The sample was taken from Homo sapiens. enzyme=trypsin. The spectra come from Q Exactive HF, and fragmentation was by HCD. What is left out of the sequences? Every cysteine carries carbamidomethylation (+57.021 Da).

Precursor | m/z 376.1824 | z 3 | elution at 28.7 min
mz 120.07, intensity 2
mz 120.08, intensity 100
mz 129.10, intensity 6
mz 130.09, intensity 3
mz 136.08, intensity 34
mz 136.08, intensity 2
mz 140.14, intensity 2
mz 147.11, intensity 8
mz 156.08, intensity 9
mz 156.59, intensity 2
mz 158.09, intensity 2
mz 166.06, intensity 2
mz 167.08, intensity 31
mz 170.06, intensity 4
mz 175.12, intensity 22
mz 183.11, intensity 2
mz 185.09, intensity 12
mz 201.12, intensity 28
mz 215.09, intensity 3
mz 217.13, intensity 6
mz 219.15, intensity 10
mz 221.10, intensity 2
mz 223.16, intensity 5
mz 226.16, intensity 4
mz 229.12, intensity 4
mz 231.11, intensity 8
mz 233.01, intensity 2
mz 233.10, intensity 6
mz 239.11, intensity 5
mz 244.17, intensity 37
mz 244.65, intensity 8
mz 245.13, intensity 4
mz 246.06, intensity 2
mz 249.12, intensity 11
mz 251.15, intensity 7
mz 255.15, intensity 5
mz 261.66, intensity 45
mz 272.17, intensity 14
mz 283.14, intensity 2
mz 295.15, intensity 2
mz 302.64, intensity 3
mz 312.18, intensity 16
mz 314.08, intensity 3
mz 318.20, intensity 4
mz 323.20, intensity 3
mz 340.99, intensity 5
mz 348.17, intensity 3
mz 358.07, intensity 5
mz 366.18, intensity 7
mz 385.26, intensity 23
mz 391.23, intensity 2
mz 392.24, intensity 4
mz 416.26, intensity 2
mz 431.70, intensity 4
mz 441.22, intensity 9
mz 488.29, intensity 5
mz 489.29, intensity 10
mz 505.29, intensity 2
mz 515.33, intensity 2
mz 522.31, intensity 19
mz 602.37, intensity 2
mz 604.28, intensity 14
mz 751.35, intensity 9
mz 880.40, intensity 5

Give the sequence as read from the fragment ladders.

Given a precursor m/z of 376.1824 and a charge of 3+, the neutral mass equals 1125.525 Da.

For the y series, read from the C-terminus and start from water plus a proton (19.018):
y1 175.12: +156.10 = R
y2 312.18: +137.06 = H
y3 441.22: +129.04 = E
y4 604.28: +163.06 = Y
y5 751.35: +147.07 = F
y6 880.40: +129.05 = E
Step from the last y ion to MH+: 246.13 = maybe F + V; order not shown

These singly charged ions give only part of the sequence: [gap 246.13]EFYEHR.

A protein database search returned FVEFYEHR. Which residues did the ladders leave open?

246.13 = FV (calculated 246.137)
Total: 1125.524 Da calculated, 1125.525 Da from the precursor.

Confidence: 99%
Peak labels:
175.12,y1+ +R
312.18,y2+ +H
156.59,y2++
441.22,y3+ +E
604.28,y4+ +Y
302.64,y4++
751.35,y5+ +F
880.40,y6+ +E
158.09,y1-NH3+
295.15,y2-NH3+
431.70,y6-H2O++
219.15,a2+
120.08,imm. F
136.08,imm. Y